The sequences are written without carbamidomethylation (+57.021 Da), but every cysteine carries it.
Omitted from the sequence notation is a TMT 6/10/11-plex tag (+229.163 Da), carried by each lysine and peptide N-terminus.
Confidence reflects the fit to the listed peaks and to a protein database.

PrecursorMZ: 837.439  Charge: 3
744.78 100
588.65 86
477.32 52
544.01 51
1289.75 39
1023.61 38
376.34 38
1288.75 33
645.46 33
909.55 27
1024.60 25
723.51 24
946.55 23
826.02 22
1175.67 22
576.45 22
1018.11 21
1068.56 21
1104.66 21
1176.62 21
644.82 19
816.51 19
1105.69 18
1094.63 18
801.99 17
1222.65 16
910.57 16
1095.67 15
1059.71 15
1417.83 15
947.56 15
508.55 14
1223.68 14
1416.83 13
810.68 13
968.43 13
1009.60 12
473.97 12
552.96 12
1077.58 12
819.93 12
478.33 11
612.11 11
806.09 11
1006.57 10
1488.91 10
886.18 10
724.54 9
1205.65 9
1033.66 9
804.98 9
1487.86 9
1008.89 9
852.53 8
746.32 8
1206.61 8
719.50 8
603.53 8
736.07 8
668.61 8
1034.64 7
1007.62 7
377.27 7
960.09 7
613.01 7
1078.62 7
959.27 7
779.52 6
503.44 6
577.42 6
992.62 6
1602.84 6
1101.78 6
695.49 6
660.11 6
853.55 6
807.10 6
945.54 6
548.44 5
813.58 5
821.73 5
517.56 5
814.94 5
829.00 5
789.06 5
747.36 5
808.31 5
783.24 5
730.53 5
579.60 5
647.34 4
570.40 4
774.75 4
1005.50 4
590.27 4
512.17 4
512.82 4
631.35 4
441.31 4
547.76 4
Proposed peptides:
  CLSENISAAIQANGEM(+15.99)VTK	0.99
Mods: oxidation on M16
Elemental formula: C99[13C]8H182N26[15N]2O36S2
Source protein: Exportin-1 (XPO1, O14980)
Organism: Homo sapiens
Peak labels:
376.34 → y1
477.32 → y2
576.45 → y3
723.51 → y4
852.53 → y5
909.55 → y6
1023.61 → y7
1094.63 → y8
1222.65 → y9
612.11 → y9++
668.61 → y10++
503.44 → b2
590.27 → b3
719.50 → b4
946.55 → b6
473.97 → b6++
1033.66 → b7
1104.66 → b8
552.96 → b8++
1175.67 → b9
588.65 → b9++
1288.75 → b10
644.82 → b10++
1416.83 → b11
1487.86 → b12
744.78 → b12++
1006.57 → y7-NH3
1077.58 → y8-NH3
1205.65 → y9-NH3
730.53 → y12-H2O++
816.51 → b5-NH3
377.27 → y1 iso1
478.33 → y2 iso1
577.42 → y3 iso1
724.54 → y4 iso1
853.55 → y5 iso1
910.57 → y6 iso1
947.56 → b6 iso1
1007.62 → y7-NH3 iso1
1024.60 → y7 iso1
1078.62 → y8-NH3 iso1
1095.67 → y8 iso1
1105.69 → b8 iso1
1176.62 → b9 iso1
1206.61 → y9-NH3 iso1
1223.68 → y9 iso1
1488.91 → b12 iso1

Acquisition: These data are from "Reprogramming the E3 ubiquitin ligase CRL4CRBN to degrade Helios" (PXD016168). The sample was taken from Homo sapiens. Sample details: run type: fraction series; strain: Jurkat; material: cells; health: T-cell acute lymphoblastic leukemia cell line; time: 4 hours; tmt channels: vehicle (DMSO) x3, ALV1 1 µM, ALV2 1 µM; fraction: 13. The protease used was trypsin. Precursors were fragmented using CID; instrument: Orbitrap Fusion Lumos. Fragments were measured at unit resolution, so match them within 0.5 m/z.